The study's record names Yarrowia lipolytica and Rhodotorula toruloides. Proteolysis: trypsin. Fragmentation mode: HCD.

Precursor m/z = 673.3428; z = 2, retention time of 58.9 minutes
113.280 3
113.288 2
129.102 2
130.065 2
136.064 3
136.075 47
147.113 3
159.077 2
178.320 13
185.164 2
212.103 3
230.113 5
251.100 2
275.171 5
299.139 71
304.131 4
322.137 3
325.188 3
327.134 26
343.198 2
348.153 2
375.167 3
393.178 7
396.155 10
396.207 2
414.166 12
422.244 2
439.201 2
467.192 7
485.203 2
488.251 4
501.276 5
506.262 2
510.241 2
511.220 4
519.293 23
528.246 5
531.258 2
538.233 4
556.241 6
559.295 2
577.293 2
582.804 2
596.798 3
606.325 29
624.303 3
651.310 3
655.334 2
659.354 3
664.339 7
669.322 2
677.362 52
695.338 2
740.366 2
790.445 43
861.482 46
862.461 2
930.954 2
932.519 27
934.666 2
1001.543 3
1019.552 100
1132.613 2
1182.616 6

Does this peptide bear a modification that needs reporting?
No, none.

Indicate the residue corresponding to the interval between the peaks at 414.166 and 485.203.
A residue mass of 71.037, that of alanine (A), matches the observed gap of 71.037.

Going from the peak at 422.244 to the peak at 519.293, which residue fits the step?
Measured gap 97.049 versus residue mass 97.053: a match to proline (P).

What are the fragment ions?
1019.552 (y_11), 299.139 (a_2), 677.362 (y_7), 136.075 (immonium Y), 861.482 (y_9), 790.445 (y_8), 606.325 (y_6), 932.519 (y_10), 327.134 (b_2), 519.293 (y_5), 414.166 (b_3), 396.155 (b_3-H2O), 664.339 (precursor-H2O^2), 467.192 (b_4-H2O), 393.178 (internal-YSAA), 1182.616 (y_12), 556.241 (b_5), 501.276 (y_11-H2O^2), 275.171 (y_3), 528.246 (a_5), 230.113 (internal-SAA), 538.233 (b_5-H2O), 304.131 (internal-YSA-H2O), 147.113 (y_1), 1001.543 (y_11-H2O), 322.137 (internal-YSA), 651.310 (b_6-H2O), 659.354 (y_7-H2O), 212.103 (internal-SAA-H2O), 159.077 (internal-SA), 669.322 (b_6), 129.102 (y_1-H2O), 582.804 (y_12-H2O^2), 422.244 (y_4), 740.366 (b_7), 485.203 (b_4), 343.198 (internal-SAAL)

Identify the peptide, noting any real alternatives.
YYSAALASPFGAK
Confidence: firm, 99%
Close rivals: none found

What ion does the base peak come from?
The peak at m/z 1019.552 comes from y_11, that is, the last 11 residues (SAALASPFGAK), charge 1+.